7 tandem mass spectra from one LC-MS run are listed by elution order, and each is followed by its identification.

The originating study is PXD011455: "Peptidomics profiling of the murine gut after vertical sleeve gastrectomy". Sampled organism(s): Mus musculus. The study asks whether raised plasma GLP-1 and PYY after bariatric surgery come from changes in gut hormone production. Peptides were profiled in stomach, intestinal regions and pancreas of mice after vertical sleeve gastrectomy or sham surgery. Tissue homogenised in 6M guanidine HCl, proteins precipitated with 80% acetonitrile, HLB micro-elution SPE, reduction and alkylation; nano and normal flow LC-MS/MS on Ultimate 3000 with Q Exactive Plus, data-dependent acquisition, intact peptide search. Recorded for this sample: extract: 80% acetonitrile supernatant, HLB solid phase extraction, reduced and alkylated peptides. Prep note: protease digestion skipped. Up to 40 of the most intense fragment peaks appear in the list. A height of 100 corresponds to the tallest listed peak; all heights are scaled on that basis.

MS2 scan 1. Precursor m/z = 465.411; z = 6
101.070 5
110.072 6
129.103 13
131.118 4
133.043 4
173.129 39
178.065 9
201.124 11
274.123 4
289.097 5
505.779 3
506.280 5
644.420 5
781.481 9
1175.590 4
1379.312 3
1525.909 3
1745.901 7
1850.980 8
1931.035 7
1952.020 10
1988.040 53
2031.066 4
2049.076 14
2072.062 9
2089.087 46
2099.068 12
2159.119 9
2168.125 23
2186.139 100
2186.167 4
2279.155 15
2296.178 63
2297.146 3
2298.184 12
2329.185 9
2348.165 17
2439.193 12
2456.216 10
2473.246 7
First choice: TVLC[Carbamidomethyl]QPTGGKARLTEGC[Carbamidomethyl]SFRRKQH
Reliability: 90%
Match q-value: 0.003
Residues the ladder does not order: T1-V2, L3-Q5, G9-K10, A11-E15, G16-H24
Marked peaks: 101.070 immonium Q | 110.072 immonium H | 133.043 immonium C(cam) | 173.129 a2 | 201.124 b2 | 274.123 int LC[Carbamidomethyl] | 289.097 int C[Carbamidomethyl]Q | 1175.590 y9 | 1745.901 y14 | 1931.035 y16 | 1988.040 y17 | 2072.062 y18-NH3 | 2089.087 y18 | 2168.125 y19-H2O | 2186.139 y19 | 2296.178 y20-H2O | 2456.216 y21-H2O

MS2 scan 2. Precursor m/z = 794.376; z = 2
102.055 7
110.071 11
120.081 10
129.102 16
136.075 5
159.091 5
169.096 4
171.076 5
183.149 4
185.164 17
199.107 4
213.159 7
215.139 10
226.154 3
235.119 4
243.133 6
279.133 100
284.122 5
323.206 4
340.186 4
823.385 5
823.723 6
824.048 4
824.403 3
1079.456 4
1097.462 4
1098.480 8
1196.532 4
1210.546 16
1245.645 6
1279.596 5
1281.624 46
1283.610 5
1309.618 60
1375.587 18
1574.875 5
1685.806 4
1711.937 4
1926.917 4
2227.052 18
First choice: IVGGYTC[Carbamidomethyl]RESSVPY
Reliability: 90%
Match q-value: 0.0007
Residues the ladder does not order: I1-V2, G3-Y5, T6-S11, P13-Y14
Marked peaks: 102.055 immonium E | 136.075 immonium Y | 185.164 a2 | 213.159 b2 | 279.133 y2 | 1098.480 y9 | 1210.546 b11 | 1281.624 a12 | 1309.618 b12 | 1375.587 y12

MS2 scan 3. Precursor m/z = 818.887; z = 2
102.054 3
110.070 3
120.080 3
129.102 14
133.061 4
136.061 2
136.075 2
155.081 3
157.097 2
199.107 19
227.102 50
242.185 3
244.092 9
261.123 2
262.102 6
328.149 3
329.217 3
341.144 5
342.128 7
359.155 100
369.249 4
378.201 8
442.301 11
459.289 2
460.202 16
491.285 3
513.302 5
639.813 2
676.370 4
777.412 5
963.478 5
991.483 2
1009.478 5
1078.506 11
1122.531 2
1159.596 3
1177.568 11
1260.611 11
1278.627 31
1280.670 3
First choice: GVLKDYTGEDVTPEN
Reliability: 99%
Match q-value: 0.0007
Residues the ladder does not order: G1-V2, L3-D5, G8-E9
Marked peaks: 102.054 immonium E | 129.102 a2 | 133.061 y1 | 136.075 immonium Y | 157.097 b2 | 199.107 int TP | 227.102 int PE | 242.185 a3 | 244.092 y2-H2O | 262.102 y2 | 328.149 int TPE | 341.144 y3-H2O | 342.128 y3-NH3 | 359.155 y3 | 460.202 y4 | 513.302 b5 | 639.813 b12++ | 676.370 b6 | 777.412 b7 | 963.478 b9 | 1078.506 b10 | 1177.568 b11 | 1260.611 b12-H2O | 1278.627 b12

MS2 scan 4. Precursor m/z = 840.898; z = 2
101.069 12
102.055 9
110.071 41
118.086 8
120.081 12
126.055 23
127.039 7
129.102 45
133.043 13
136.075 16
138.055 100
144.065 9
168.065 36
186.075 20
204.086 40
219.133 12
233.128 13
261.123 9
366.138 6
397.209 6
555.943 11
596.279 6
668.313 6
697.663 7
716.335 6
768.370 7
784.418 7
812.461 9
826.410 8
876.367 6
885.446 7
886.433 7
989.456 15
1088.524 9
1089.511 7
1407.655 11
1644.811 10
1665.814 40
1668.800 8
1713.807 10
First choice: LC[Carbamidomethyl]KGGC[Carbamidomethyl]EAIVDTGTSL
Reliability: 90%
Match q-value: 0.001
Residues the ladder does not order: L1-C2, K3-A8, D11-T14, S15-L16
Marked peaks: 102.055 immonium E | 133.043 immonium C(cam) | 219.133 y2 | 876.367 b8 | 989.456 b9 | 1088.524 b10 | 1407.655 y14

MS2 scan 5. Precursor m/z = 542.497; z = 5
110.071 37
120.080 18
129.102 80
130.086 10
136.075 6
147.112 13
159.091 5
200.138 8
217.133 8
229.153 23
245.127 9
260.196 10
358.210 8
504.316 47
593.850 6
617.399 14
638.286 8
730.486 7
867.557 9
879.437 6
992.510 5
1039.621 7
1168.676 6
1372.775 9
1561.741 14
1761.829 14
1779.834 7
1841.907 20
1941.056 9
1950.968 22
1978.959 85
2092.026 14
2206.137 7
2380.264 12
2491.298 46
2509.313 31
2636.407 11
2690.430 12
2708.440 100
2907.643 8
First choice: AKEGDHLQISKEWFTAHIIPFLK
Reliability: 99%
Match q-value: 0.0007
Residues the ladder does not order: A1-K2, G4-H6, L7-I9, S10-E12, T15-A16, P20-F21
Marked peaks: 110.071 immonium H | 120.080 immonium F | 129.102 y1-H2O | 130.086 y1-NH3 | 147.112 y1 | 159.091 immonium W | 200.138 b2 | 217.133 int PF-CO | 245.127 int PF | 260.196 y2 | 358.210 int IPF | 504.316 y4 | 593.850 y10++ | 617.399 y5 | 638.286 b6 | 730.486 y6 | 992.510 b9 | 1039.621 y9 | 1168.676 y10-H2O | 1372.775 y11 | 1841.907 b16 | 1941.056 y16-NH3 | 1950.968 a17 | 1978.959 b17 | 2380.264 y20 | 2491.298 y21-H2O | 2509.313 y21 | 2708.440 precursor

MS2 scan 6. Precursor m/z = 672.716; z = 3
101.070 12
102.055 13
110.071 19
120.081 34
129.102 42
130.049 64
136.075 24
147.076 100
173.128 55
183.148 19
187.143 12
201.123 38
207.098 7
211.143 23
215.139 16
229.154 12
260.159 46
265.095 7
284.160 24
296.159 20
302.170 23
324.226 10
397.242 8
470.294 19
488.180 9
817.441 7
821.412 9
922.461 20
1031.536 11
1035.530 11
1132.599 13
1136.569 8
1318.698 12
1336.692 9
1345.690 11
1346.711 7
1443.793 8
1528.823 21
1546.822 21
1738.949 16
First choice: SLTLTDVENLHLPLPLLQ
Reliability: 90%
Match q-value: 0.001
Residues the ladder does not order: S1-L2, L4-L12, P13-L14, P15-L16
Marked peaks: 101.070 immonium Q | 102.055 immonium E | 110.071 immonium H | 130.049 y1-NH3 | 147.076 y1 | 173.128 a2 | 183.148 int LP-CO | 187.143 int LT-CO | 201.123 b2 | 211.143 int LP | 215.139 int LT | 260.159 y2 | 284.160 b3-H2O | 302.170 b3 | 324.226 int LPL | 397.242 b4-H2O | 470.294 y4 | 1318.698 b12-H2O | 1336.692 b12 | 1528.823 b14-H2O | 1546.822 b14 | 1738.949 b16-H2O

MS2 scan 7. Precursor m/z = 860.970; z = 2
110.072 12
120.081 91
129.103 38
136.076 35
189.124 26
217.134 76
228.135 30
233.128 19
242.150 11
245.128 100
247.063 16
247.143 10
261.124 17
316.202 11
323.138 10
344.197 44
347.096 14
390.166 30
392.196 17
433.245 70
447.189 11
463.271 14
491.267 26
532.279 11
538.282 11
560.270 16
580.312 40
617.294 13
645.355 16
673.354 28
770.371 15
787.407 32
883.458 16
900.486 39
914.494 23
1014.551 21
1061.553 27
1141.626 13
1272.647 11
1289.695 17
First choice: LNPYEGLLLQFPFVA
Reliability: 99%
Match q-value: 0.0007
Residues the ladder does not order: L1-N2, P3-E5, G6-L7, L9-Q10, P12-F13, V14-A15
Marked peaks: 120.081 immonium F | 136.076 immonium Y | 189.124 y2 | 228.135 b2 | 344.197 int PFV | 390.166 int PYE | 392.196 int FPF | 433.245 y4 | 447.189 int PYEG | 491.267 int FPFV | 560.270 int PYEGL | 580.312 y5 | 617.294 b5 | 673.354 int PYEGLL | 770.371 b7-NH3 | 787.407 b7 | 883.458 b8-NH3 | 900.486 b8 | 1141.626 b10